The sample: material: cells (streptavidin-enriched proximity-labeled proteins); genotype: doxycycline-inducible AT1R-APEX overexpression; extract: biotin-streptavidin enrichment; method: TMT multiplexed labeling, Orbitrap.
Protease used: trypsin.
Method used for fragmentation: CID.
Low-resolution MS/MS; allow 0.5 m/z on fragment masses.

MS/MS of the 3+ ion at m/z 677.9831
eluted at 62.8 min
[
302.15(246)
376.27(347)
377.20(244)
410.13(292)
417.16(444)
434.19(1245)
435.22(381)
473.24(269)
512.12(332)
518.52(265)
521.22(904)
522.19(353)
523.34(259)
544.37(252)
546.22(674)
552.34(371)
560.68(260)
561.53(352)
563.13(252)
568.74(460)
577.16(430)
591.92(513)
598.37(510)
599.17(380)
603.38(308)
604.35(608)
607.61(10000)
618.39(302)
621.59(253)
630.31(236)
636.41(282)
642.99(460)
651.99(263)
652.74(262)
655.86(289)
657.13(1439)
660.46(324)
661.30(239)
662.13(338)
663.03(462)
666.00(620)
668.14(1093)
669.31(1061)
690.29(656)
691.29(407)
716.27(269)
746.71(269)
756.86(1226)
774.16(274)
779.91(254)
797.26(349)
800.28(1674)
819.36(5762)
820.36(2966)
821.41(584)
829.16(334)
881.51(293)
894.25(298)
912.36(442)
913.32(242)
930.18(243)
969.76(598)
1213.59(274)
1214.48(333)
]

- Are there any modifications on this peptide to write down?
  Yes, specifically a TMT 6/10/11-plex tag on the N-terminus.

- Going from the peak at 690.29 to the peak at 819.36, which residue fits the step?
  Gap: 129.07 | Match: glutamate (E) | Residue mass: 129.04

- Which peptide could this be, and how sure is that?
  (tmt)-MDTLEPFGDEFSGMAR
Confidence in the match: 99%

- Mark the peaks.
  417.16: y4-NH3 | 434.19: y4 | 435.22: y4 isotope | 521.22: y5 | 522.19: y5 isotope | 577.16: b3 | 607.61: y11 2+ | 668.14: y6 | 690.29: b4 | 797.26: y7 | 800.28: b12 2+ | 819.36: b5 | 820.36: b5 isotope | 912.36: y8 | 913.32: y8 isotope | 1213.59: y11

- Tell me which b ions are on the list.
  b3, b4, b5 and b12.

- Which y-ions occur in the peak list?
  y4, y5, y6, y7, y8 and y11.